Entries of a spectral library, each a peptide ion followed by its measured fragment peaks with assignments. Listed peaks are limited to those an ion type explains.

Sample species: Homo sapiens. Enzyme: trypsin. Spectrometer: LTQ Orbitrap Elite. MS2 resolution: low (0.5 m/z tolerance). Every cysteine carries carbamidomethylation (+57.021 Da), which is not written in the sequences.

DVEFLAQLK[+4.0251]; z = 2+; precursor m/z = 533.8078
#1 187.0 37% [a(2)]
#2 197.2 2% [b(2)-H2O]
#3 215.0 35% [b(2)]
#4 264.2 13% [y(2)]
#5 326.1 2% [b(3)-H2O]
#6 344.1 26% [b(3)]
#7 392.2 25% [y(3)]
#8 393.3 4% [y(3) 13C]
#9 417.9 17% [y(7)-H2O 2+]
#10 426.9 24% [y(7) 2+]
#11 463.3 60% [y(4)]
#12 464.3 15% [y(4) 13C]
#13 491.2 26% [b(4)]
#14 492.3 8% [b(4) 13C]
#15 525.1 41% [prec-H2O 2+]
#16 576.4 40% [y(5)]
#17 577.3 14% [y(5) 13C]
#18 604.3 37% [b(5)]
#19 605.3 9% [b(5) 13C]
#20 675.4 19% [b(6)]
#21 676.3 8% [b(6) 13C]
#22 723.5 67% [y(6)]
#23 724.5 25% [y(6) 13C]
#24 803.4 12% [b(7)]
#25 804.4 5% [b(7) 13C]
#26 852.5 100% [y(7)]
#27 853.5 42% [y(7) 13C]
#28 916.5 19% [b(8)]
#29 917.5 9% [b(8) 13C]
How sure: almost certain

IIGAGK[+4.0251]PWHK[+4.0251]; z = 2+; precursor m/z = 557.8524
#1 199.0 10% [a(2)]
#2 227.1 6% [b(2)]
#3 284.1 3% [b(3)]
#4 288.1 2% [y(2)]
#5 327.1 3% [a(4)]
#6 355.3 3% [b(4)]
#7 444.9 52% [y(8) 2+]
#8 501.2 22% [y(9) 2+]
#9 548.8 100% [prec-H2O 2+]
#10 571.3 12% [y(4)]
#11 703.5 3% [y(5)]
#12 760.4 10% [y(6)]
#13 761.4 4% [y(6) 13C]
#14 827.4 2% [b(8)]
#15 831.4 2% [y(7)]
#16 888.5 35% [y(8)]
#17 889.4 15% [y(8) 13C]
#18 964.5 9% [b(9)]
#19 965.5 4% [b(9) 13C]
How sure: almost certain